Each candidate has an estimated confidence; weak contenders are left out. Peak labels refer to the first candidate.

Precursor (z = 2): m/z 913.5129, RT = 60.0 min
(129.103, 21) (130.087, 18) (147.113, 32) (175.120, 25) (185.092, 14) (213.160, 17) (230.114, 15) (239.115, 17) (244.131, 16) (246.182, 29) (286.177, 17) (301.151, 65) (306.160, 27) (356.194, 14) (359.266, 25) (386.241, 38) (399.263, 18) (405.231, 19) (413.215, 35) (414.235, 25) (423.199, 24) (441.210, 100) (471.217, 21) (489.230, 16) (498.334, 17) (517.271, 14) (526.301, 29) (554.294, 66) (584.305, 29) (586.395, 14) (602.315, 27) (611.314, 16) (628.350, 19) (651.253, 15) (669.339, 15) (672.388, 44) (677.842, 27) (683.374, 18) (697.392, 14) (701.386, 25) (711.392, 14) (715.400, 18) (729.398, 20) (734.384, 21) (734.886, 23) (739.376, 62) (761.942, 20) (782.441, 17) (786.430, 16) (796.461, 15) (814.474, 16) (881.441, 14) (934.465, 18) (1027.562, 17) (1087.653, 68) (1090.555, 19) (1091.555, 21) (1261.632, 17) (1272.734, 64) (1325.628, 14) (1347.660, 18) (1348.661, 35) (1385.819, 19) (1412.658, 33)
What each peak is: 129.103 [y1-H2O+], 130.087 [y1-NH3+], 147.113 [y1+], 185.092 [b2-H2O+], 246.182 [y2+], 356.194 [int LQN], 359.266 [y3+], 413.215 [a4+], 423.199 [b4-H2O+], 441.210 [b4+], 526.301 [a5+], 554.294 [b5+], 586.395 [y5+], 611.314 [b6+], 677.842 [b12++], 729.398 [int PYLQNI], 734.384 [b13++], 734.886 [b13++ 13C], 739.376 [b7+], 761.942 [y13++], 1087.653 [y9+], 1272.734 [y11+], 1385.819 [y12+]
Peptide: TTTHIGQPYLQNILVK [99%]
Precursor mass error: +0.8 ppm
Share of listed intensity explained: 47%
Cleavages seen: 10 of 15
Protein: 50S ribosomal protein L21 (rpl21_1, D1J6Z3)
Position in protein: 46-61
Measured neutral mass: 1825.011 Da
Probable co-eluting peptide: SGVGISSM[+15.9949]GVM[+15.9949]NPGLVMR, charge 2, m/z 912.44; its peaks: 175.120 [y1+], 244.131 [b3+], 301.151 [b4+], 306.160 [y2+], 405.231 [y3+], 414.235 [b5+], 672.388 [y6+], 786.430 [y7+]

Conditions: Material from Ectocarpus siliculosus was analysed. The enzyme used for digestion was trypsin. The fragmentation method was HCD, and the measurements were made on Q Exactive HF-X.